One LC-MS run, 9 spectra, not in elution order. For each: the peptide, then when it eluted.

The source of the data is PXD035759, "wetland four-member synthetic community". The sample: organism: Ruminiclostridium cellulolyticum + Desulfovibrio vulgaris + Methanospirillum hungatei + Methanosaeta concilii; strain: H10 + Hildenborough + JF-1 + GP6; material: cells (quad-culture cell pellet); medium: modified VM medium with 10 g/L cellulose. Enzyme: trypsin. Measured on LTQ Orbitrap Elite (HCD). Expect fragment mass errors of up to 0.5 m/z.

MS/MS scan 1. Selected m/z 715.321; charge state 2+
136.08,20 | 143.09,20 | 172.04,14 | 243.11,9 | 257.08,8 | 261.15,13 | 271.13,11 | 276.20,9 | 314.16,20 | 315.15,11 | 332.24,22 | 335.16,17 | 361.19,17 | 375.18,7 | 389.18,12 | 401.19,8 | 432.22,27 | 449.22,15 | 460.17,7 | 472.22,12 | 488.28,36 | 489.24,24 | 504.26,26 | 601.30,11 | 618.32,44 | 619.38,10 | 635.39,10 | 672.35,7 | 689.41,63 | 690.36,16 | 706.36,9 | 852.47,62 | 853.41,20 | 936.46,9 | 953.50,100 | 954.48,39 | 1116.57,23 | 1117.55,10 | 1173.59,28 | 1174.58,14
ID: AANGYTYANGDNAK, 99%
Matched peaks:
y3: 332.24
y5: 504.26
y6: 618.32
y7: 689.41
y8: 852.47
y9: 953.50
y10: 1116.57
y11: 1173.59
b2: 143.09
b3: 257.08
b4: 314.16
y6-NH3: 601.30
y7-NH3: 672.35
y9-NH3: 936.46
y12-H2O++: 635.39
b5-NH3: 460.17
a5: 449.22
prec-H2O++: 706.36
Imm-Y: 136.08
y6 13C: 619.38
y7 13C: 690.36
y8 13C: 853.41
y9 13C: 954.48
y10 13C: 1117.55
y11 13C: 1174.58
RT (min): 12.0

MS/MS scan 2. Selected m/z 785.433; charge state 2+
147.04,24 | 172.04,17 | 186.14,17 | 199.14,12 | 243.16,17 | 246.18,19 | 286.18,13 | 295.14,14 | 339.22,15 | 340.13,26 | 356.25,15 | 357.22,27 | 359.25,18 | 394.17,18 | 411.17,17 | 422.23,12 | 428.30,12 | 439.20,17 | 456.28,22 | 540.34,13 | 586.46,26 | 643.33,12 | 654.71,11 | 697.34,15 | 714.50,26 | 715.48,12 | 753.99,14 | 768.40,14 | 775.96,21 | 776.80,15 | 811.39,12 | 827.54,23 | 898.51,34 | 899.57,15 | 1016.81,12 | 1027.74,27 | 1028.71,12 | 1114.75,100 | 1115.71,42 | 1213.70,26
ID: ANGNVSEALQNIIVK, 99%
Matched peaks:
y1: 147.04
y2: 246.18
y3: 359.25
y5: 586.46
y6: 714.50
y7: 827.54
y8: 898.51
y9: 1027.74
y10: 1114.75
y11: 1213.70
b2: 186.14
b3: 243.16
b4: 357.22
b5: 456.28
b4-H2O: 339.22
b4-NH3: 340.13
b5-NH3: 439.20
a5: 428.30
y6 13C: 715.48
y8 13C: 899.57
y9 13C: 1028.71
y10 13C: 1115.71
RT (min): 42.8

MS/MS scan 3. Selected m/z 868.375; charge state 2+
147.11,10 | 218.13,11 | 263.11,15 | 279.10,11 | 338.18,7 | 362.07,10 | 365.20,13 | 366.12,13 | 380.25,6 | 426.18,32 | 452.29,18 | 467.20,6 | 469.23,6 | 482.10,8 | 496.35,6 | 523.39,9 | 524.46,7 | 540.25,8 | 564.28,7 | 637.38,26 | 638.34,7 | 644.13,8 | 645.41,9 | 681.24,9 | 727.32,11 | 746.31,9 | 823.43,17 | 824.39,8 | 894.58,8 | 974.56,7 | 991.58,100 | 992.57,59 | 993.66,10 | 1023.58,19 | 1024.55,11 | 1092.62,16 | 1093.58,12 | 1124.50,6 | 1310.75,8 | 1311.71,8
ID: YDM[Oxidation]W[Dioxidation]TPAWNASFAK, 90%
Matched peaks:
y1: 147.11
y2: 218.13
y3: 365.20
y4: 452.29
y5: 523.39
y6: 637.38
y7: 823.43
y8: 894.58
y9: 991.58
y9++: 496.35
y10: 1092.62
y11: 1310.75
b2: 279.10
b3: 426.18
b4: 644.13
y9-NH3: 974.56
b5-H2O: 727.32
y6 13C: 638.34
y9 13C: 992.57
y10 13C: 1093.58
y11 13C: 1311.71
RT (min): 42.8

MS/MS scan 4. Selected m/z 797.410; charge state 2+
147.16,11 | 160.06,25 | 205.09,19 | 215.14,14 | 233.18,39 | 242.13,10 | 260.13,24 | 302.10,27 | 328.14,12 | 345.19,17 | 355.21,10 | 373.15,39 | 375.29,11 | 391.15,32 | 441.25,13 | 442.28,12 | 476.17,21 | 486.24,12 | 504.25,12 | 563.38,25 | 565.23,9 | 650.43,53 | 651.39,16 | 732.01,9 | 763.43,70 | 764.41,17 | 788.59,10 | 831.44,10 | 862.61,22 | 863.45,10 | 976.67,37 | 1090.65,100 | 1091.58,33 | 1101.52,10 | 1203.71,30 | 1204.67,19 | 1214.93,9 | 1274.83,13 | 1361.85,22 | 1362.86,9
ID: MTSAINNVLSSTDIK, 99%
Matched peaks:
y1: 147.16
y2: 260.13
y3: 375.29
y5: 563.38
y6: 650.43
y7: 763.43
y8: 862.61
y9: 976.67
y10: 1090.65
y11: 1203.71
y12: 1274.83
y13: 1361.85
y14++: 732.01
b2: 233.18
b4: 391.15
b5: 504.25
b8: 831.44
y2-H2O: 242.13
b2-H2O: 215.14
b3-H2O: 302.10
b4-H2O: 373.15
b5-H2O: 486.24
b11-NH3: 1101.52
a2: 205.09
y4 or a5: 476.17
prec-H2O++: 788.59
y6 13C: 651.39
y7 13C: 764.41
y8 13C: 863.45
y10 13C: 1091.58
y11 13C: 1204.67
y13 13C: 1362.86
RT (min): 40.2

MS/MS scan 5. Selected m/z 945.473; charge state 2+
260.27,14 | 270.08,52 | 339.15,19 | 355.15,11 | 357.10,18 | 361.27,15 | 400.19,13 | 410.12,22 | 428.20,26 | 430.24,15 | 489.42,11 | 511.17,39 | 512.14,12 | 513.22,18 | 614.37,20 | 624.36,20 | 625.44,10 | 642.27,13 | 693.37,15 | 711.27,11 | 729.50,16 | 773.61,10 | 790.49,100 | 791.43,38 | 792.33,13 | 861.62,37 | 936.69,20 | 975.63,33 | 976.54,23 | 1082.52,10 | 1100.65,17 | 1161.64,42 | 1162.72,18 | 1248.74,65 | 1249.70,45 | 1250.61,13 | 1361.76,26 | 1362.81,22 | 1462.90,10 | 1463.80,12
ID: PGDSATLSWNAPGFQTIK, 99%
Matched peaks:
y2: 260.27
y3: 361.27
y4: 489.42
y6: 693.37
y7: 790.49
y8: 861.62
y9: 975.63
y10: 1161.64
y11: 1248.74
y12: 1361.76
y13: 1462.90
b3: 270.08
b4: 357.10
b5: 428.20
b7: 642.27
b8: 729.50
b11: 1100.65
b4-H2O: 339.15
b5-H2O: 410.12
b6-H2O: 511.17
b7-H2O: 624.36
b8-H2O: 711.27
b11-H2O: 1082.52
a5: 400.19
a7: 614.37
prec-H2O++: 936.69
b6-H2O 13C: 512.14
b7-H2O 13C: 625.44
y7 13C: 791.43
y9 13C: 976.54
y10 13C: 1162.72
y11 13C: 1249.70
y12 13C: 1362.81
RT (min): 44.6

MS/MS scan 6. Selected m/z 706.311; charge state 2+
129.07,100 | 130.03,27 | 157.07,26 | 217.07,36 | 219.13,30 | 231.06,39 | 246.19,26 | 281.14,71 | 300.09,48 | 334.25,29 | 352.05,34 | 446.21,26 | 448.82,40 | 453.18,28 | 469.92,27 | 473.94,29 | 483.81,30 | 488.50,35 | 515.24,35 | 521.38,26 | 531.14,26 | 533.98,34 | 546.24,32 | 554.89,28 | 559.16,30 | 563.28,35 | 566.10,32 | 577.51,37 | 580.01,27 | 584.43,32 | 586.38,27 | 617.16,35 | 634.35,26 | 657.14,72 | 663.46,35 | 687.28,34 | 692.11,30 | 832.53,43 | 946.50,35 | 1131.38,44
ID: GVKDDAFVNNAM[Oxidation]D, 99%
Matched peaks:
y2: 281.14
y3: 352.05
y5: 580.01
b2: 157.07
b5: 515.24
b6: 586.38
b8: 832.53
b9: 946.50
b9++: 473.94
b10++: 531.14
b11: 1131.38
y3-H2O: 334.25
a2: 129.07
RT (min): 20.7

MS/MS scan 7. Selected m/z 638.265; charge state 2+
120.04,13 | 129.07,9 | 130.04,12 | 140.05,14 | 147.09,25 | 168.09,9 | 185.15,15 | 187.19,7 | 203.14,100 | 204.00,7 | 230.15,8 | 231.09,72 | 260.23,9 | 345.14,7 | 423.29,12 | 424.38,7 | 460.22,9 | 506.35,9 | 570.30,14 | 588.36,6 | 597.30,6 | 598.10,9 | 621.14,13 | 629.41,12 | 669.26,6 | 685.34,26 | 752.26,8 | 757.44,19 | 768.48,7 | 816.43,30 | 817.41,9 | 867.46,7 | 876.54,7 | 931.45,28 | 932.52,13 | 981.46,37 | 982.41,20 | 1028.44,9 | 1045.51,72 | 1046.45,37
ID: TENDMDM[Oxidation]YLK, 95%
Matched peaks:
y1: 147.09
y2: 260.23
y3: 423.29
y4: 570.30
y5: 685.34
y6: 816.43
y7: 931.45
y8: 1045.51
b2: 231.09
b3: 345.14
b4: 460.22
y1-H2O: 129.07
y1-NH3: 130.04
y8-NH3: 1028.44
a2: 203.14
prec-H2O++: 629.41
y6 13C: 817.41
y7 13C: 932.52
y8 13C: 1046.45
RT (min): 27.0

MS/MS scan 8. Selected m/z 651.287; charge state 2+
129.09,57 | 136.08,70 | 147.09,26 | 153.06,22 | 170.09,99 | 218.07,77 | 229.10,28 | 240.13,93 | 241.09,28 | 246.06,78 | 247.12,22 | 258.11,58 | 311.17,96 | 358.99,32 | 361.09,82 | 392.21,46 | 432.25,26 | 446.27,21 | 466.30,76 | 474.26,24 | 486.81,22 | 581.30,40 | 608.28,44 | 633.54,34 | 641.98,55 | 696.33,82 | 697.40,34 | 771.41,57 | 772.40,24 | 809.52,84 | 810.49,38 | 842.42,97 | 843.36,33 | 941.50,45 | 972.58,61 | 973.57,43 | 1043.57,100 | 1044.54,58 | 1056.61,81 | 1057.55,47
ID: NMDVAYTDSTGK, 99%
Matched peaks:
y1: 147.09
y4: 392.21
y6: 608.28
y7: 771.41
y8: 842.42
y9: 941.50
y10: 1056.61
b2: 246.06
b3: 361.09
y1-H2O: 129.09
b2-NH3: 229.10
a2: 218.07
a4: 432.25
Imm-Y: 136.08
y7 13C: 772.40
y8 13C: 843.36
y10 13C: 1057.55
RT (min): 17.6

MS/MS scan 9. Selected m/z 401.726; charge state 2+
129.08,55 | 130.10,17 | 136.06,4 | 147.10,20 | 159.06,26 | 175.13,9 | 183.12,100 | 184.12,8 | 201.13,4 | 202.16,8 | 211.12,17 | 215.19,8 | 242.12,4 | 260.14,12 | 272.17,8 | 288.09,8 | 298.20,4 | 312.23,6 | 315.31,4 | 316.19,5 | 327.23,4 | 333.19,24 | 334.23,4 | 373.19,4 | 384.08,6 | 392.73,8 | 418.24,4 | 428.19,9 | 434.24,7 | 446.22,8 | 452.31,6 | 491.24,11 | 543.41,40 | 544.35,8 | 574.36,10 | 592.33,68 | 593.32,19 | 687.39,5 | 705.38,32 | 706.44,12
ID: PITGTWK, 99%
Matched peaks:
y1: 147.10
y2: 333.19
y3: 434.24
y4: 491.24
y5: 592.33
y6: 705.38
b2: 211.12
b3: 312.23
y1-H2O: 129.08
y2-NH3: 316.19
y5-H2O: 574.36
y6-H2O: 687.39
b5-H2O: 452.31
a2: 183.12
prec-H2O++: 392.73
Imm-W: 159.06
y5 13C: 593.32
y6 13C: 706.44
RT (min): 16.3